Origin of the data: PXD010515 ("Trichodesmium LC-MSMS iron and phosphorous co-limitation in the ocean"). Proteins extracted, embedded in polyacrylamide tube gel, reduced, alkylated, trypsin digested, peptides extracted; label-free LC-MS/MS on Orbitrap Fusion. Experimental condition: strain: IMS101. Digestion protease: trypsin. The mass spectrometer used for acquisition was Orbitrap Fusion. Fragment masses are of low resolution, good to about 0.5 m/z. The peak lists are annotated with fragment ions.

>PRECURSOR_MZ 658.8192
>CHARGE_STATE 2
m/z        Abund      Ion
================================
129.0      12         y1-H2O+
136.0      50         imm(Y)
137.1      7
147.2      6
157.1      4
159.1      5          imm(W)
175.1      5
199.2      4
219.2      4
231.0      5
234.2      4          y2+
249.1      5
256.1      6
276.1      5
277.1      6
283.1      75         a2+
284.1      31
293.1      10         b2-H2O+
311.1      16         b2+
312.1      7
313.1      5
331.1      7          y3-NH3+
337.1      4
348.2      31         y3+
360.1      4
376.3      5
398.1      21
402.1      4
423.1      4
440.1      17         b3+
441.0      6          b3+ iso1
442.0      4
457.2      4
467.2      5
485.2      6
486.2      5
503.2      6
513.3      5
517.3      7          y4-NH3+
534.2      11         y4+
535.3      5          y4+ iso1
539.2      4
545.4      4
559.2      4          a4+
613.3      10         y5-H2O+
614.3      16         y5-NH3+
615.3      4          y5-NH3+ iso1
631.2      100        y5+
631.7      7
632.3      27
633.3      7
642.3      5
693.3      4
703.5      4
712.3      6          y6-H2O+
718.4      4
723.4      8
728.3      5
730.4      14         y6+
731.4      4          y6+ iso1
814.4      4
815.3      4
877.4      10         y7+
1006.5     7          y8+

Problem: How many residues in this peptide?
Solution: Peptide length = 10 residues.

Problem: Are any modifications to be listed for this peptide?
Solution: Nope.

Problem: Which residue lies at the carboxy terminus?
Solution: K (lysine).

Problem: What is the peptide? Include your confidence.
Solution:
1. FYEFVPWNSK (confidence 99%)

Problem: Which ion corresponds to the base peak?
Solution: The identity of the m/z 631.2 peak is y5+: the last 5 residues (PWNSK), charge 1+.